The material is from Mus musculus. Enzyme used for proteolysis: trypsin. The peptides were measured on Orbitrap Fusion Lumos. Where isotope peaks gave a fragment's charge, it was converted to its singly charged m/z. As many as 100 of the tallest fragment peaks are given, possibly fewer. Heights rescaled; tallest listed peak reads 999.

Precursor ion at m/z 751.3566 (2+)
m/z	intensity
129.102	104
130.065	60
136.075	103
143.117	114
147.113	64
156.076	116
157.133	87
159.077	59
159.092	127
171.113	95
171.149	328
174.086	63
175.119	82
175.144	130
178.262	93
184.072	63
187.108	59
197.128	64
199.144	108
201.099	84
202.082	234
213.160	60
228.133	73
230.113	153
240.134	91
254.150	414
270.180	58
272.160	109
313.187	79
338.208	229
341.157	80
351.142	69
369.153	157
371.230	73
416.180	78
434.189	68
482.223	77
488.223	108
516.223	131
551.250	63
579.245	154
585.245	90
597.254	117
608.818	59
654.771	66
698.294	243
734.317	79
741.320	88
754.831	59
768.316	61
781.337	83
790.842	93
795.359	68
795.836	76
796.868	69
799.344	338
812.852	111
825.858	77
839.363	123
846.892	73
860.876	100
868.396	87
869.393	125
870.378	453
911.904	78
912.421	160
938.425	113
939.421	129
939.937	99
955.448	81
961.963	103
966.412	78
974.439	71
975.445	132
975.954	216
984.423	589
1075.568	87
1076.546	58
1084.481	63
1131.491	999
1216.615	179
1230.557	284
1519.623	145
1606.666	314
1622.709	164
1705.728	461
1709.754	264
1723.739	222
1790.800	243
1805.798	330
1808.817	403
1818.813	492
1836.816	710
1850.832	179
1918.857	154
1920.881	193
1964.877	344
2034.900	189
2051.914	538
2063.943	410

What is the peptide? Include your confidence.
GTIVFNATSEFC[Carbamidomethyl]R
Probability: 99%

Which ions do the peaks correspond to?
mz,ion
159.08,b2
175.12,y1
254.15,b3-H2O
272.16,b3
371.23,b4
482.22,y3
698.29,y5
781.34,y6-H2O
799.34,y6
870.38,y7
966.41,y8-H2O
984.42,y8
1131.49,y9
1230.56,y10

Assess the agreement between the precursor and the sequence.
m/z calculated: 751.3588. Resulting error: -3.0 ppm.

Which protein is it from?
U4/U6.U5 tri-snRNP-associated protein 1 (Sart1, Q9Z315), residues 555 to 567.